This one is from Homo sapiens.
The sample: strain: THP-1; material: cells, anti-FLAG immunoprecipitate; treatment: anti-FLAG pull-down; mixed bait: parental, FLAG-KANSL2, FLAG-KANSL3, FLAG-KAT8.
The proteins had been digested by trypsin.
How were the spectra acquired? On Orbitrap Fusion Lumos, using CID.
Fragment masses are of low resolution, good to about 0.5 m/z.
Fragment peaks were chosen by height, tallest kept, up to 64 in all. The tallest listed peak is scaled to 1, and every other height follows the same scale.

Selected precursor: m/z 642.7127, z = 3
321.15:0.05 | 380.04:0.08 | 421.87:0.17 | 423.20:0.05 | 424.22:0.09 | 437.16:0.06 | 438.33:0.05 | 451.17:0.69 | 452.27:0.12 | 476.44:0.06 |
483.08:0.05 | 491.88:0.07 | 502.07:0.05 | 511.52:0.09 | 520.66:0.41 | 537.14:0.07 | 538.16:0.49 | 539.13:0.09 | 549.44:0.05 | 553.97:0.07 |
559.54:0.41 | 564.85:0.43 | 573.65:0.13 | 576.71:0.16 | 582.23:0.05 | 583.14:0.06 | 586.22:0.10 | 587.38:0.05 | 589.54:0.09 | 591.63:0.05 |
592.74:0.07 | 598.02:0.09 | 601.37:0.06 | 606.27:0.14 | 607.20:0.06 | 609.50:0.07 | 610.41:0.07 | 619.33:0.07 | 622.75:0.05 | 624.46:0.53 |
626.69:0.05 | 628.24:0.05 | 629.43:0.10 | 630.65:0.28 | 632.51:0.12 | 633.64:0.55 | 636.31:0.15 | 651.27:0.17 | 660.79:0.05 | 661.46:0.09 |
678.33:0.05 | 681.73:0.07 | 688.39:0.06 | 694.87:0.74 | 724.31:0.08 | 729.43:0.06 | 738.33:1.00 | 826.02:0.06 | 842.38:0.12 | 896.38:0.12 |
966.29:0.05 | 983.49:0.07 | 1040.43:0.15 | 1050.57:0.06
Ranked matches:
1) [TMTpro]-FLIAFSYELSK[TMTpro] (firm)
Mods: a TMTpro tag on the N-terminus and a TMTpro tag on K11
Calculated monoisotopic mass: 1925.1159 Da
Share of listed intensity explained: 50%
Bonds covered: 8 of 10
From protein: Histone acetyltransferase KAT8 (KAT8, Q9H7Z6)
Observed mass: 1925.116 Da
Order not shown by the fragments: F1-I3
Peak labels: b10++ or y10++ (738.33), b9++ (694.87), y1 (451.17), y8++ (624.46), y2 (538.16), b7-H2O++ (564.85), y3 (651.27), b7++ (573.65), y1 isotope (452.27), b5 (896.38), b8-H2O++ (629.43), y7++ (589.54), y2 isotope (539.13), a1 (424.22), b6 (983.49), a2 (537.14), b3 (678.33)